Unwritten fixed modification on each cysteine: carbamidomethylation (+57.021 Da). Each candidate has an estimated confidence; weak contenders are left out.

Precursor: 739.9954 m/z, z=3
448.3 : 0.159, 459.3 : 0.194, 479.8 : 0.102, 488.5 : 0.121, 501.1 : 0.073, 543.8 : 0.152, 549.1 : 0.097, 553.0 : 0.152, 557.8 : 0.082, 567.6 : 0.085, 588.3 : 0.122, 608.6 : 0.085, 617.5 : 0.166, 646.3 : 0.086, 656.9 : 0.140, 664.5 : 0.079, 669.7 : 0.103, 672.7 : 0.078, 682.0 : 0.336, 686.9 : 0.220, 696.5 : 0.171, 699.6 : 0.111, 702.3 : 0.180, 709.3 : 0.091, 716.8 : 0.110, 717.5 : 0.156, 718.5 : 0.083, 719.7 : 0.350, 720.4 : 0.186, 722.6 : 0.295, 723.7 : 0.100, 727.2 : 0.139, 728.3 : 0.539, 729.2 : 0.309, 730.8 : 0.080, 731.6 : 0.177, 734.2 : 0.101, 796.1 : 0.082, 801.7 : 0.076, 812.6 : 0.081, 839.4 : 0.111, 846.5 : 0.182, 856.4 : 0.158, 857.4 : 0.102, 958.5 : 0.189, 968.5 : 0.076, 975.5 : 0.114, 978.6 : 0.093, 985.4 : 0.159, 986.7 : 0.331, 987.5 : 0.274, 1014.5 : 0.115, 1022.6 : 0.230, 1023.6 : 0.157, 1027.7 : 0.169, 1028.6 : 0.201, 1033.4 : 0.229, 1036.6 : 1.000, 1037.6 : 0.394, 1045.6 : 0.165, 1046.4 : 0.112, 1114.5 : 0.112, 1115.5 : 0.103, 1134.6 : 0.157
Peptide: NPTREEEEEEEEEERGVK
Certainty: 0.99
Theoretical neutral mass: 2216.9669 Da
Assignments:
448.3 : 0.159 [?], 459.3 : 0.194 [y4], 479.8 : 0.102 [?], 488.5 : 0.121 [?], 501.1 : 0.073 [?], 543.8 : 0.152 [?], 549.1 : 0.097 [?], 553.0 : 0.152 [y9++], 557.8 : 0.082 [b9++], 567.6 : 0.085 [?], 588.3 : 0.122 [y5], 608.6 : 0.085 [?], 617.5 : 0.166 [y10++], 646.3 : 0.086 [?], 656.9 : 0.140 [?], 664.5 : 0.079 [?], 669.7 : 0.103 [?], 672.7 : 0.078 [y11-H2O++], 682.0 : 0.336 [y11++], 686.9 : 0.220 [b11++], 696.5 : 0.171 [?], 699.6 : 0.111 [?], 702.3 : 0.180 [?], 709.3 : 0.091 [b6-H2O], 716.8 : 0.110 [?], 717.5 : 0.156 [y6], 718.5 : 0.083 [y6 13C], 719.7 : 0.350 [?], 720.4 : 0.186 [?], 722.6 : 0.295 [?], 723.7 : 0.100 [?], 727.2 : 0.139 [?], 728.3 : 0.539 [?], 729.2 : 0.309 [?], 730.8 : 0.080 [?], 731.6 : 0.177 [?], 734.2 : 0.101 [p-H2O+++], 796.1 : 0.082 [?], 801.7 : 0.076 [?], 812.6 : 0.081 [?], 839.4 : 0.111 [?], 846.5 : 0.182 [y7], 856.4 : 0.158 [b7], 857.4 : 0.102 [b7 13C], 958.5 : 0.189 [b15++ or y8-NH3], 968.5 : 0.076 [b8-NH3], 975.5 : 0.114 [y8], 978.6 : 0.093 [?], 985.4 : 0.159 [b8], 986.7 : 0.331 [b16++], 987.5 : 0.274 [?], 1014.5 : 0.115 [?], 1022.6 : 0.230 [?], 1023.6 : 0.157 [?], 1027.7 : 0.169 [?], 1028.6 : 0.201 [?], 1033.4 : 0.229 [?], 1036.6 : 1.000 [b17++], 1037.6 : 0.394 [?], 1045.6 : 0.165 [?], 1046.4 : 0.112 [?], 1114.5 : 0.112 [b9], 1115.5 : 0.103 [?], 1134.6 : 0.157 [?]

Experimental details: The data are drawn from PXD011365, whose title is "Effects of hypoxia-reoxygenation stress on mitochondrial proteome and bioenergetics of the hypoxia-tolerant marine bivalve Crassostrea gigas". The biological source of the sample is Magallana gigas. Conditions of this sample: material: gill mitochondria; extract: phosphoprotein-enriched mitochondrial proteins. The peptides come from proteins digested with trypsin. Fragment tolerance: 0.5 m/z.